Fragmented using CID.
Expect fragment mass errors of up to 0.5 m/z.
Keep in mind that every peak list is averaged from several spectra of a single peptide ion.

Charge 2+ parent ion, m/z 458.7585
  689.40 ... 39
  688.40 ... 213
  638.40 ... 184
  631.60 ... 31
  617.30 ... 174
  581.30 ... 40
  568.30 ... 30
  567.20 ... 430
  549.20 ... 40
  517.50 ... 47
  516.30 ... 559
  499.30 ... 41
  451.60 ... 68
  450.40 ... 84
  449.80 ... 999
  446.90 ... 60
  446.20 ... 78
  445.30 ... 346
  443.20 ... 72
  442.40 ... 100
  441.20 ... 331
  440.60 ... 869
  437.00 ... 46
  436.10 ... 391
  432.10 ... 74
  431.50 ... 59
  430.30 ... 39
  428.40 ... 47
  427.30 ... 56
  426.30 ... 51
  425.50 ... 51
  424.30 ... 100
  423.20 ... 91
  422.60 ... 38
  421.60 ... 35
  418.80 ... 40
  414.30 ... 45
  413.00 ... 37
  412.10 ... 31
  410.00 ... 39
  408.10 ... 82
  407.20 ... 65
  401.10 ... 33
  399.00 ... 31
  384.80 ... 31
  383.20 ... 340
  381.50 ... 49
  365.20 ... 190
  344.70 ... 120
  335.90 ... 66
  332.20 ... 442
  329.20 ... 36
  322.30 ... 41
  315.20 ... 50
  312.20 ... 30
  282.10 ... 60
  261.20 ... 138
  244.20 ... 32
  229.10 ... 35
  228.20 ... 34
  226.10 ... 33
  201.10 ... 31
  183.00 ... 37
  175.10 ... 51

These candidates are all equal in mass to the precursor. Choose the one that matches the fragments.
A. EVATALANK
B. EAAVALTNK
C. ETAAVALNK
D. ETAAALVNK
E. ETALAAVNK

Answer: A, EVATALANK. Matched ions (b and y): 9 for A, 3 for B, 2 for C, 1 for D and 2 for E.

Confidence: confident
Labelled peaks: 261.20 y2, 332.20 y3, 445.30 y4, 516.30 y5, 617.30 y6, 688.40 y7, 344.70 y7^2, 229.10 b2, 315.20 y3-NH3, 499.30 y5-NH3, 282.10 b3-H2O, 383.20 b4-H2O, 638.40 b7-H2O, 201.10 a2, 449.80 precursor-H2O^2, 446.20 y4 13C, 689.40 y7 13C